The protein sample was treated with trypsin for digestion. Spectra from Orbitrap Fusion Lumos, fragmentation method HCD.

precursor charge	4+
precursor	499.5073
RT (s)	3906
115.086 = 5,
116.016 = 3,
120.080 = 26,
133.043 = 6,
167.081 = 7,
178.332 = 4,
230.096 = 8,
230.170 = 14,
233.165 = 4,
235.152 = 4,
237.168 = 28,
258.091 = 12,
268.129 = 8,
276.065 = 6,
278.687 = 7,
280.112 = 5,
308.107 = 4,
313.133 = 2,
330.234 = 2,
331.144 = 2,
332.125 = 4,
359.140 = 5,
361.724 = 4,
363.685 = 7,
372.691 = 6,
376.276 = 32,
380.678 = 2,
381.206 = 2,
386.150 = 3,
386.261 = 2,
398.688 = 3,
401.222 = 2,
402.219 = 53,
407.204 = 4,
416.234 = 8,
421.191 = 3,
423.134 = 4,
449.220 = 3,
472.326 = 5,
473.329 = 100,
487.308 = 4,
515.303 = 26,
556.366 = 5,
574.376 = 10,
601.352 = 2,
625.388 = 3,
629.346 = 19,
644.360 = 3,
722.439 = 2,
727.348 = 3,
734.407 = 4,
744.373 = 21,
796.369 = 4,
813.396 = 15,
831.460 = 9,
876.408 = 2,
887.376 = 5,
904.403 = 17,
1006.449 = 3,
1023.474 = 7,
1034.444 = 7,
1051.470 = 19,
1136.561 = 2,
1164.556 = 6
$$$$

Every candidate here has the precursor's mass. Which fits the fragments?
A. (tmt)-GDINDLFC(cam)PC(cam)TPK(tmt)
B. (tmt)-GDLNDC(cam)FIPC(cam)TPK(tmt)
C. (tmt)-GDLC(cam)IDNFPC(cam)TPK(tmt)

B, (tmt)-GDLNDC(cam)FIPC(cam)TPK(tmt).

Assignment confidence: firm, 99%
Peaks accounted for: y2 at 473.329, b2 at 402.219, y1 at 376.276, y2 2+ at 237.168, b3 at 515.303, imm. F at 120.080, b5 at 744.373, b7 at 1051.470, b4 at 629.346, b6 at 904.403, cleaved tag at 230.170, internal PC(cam) at 258.091, y3 at 574.376, y5 at 831.460, internal PC(cam)-CO at 230.096, y5 2+ at 416.234, y3-H2O 2+ at 278.687, b7-NH3 at 1034.444, a7 at 1023.474, b8 at 1164.556, imm. C(cam) at 133.043, internal DC(cam) at 276.065, internal C(cam)F-CO at 280.112, internal PC(cam)T at 359.140, b6-NH3 at 887.376, y3-H2O at 556.366, y4 at 734.407, a3 at 487.308, internal DC(cam)F at 423.134, internal C(cam)F at 308.107, b5-NH3 at 727.348, internal C(cam)FI at 421.191, a6 at 876.408, a4 at 601.352, a8 at 1136.561